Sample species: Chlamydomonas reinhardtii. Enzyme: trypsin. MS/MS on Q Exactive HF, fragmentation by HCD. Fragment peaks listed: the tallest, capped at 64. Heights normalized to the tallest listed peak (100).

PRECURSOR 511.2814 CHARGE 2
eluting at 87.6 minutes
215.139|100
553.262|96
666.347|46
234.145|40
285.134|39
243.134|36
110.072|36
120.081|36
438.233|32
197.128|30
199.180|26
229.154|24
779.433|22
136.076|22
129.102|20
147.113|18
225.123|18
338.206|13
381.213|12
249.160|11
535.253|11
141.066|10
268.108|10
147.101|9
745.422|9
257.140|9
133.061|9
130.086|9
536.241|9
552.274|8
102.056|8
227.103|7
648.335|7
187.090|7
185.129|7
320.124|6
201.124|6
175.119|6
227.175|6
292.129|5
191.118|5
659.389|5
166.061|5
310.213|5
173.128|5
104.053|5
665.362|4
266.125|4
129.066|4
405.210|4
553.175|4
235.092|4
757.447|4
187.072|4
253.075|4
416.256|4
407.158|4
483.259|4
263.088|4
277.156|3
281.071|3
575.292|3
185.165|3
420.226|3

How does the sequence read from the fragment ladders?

In neutral form, the 2+ precursor at m/z 511.2814 has a mass of 1020.548 Da.

We read the y series from the C-terminus, starting from water plus a proton (19.018):
y1 147.113: +128.095 = K
y2 234.145: +87.032 = S
y3 381.213: +147.068 = F
y4 438.233: +57.020 = G
y5 553.262: +115.029 = maybe D
y6 666.347: +113.085 = L/I
y7 779.433: +113.086 = L/I
Subtracting the last y ion from MH+: 242.12 = perhaps E + L/I, or K + N (order unknown)

From these steps alone: (242.12 Da)LL(115.029 Da)GFSK. I and L are not distinguished.

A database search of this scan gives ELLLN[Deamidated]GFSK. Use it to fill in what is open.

- EL: calculated 242.127, observed 242.12
- N[Deamidated]: calculated 115.027, observed 115.029
Its calculated mass is 1020.549 Da, and the precursor gives 1020.548.

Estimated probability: 99%
Fragment matches:
a1: 102.056
Imm-F: 120.081
y1-H2O: 129.102
y1-NH3: 130.086
y1: 147.113
internal LL-CO: 199.180
a2: 215.139
b2-H2O: 225.123
internal LL: 227.175
y2: 234.145
b2: 243.134
internal GFS: 292.129
internal N[Deamidated]GF: 320.124
b3-H2O: 338.206
y3: 381.213
internal N[Deamidated]GFS: 407.158
y4-H2O: 420.226
y4: 438.233
y5-H2O: 535.253
y5-NH3: 536.241
y5: 553.262
y6-H2O: 648.335
y6: 666.347
y7: 779.433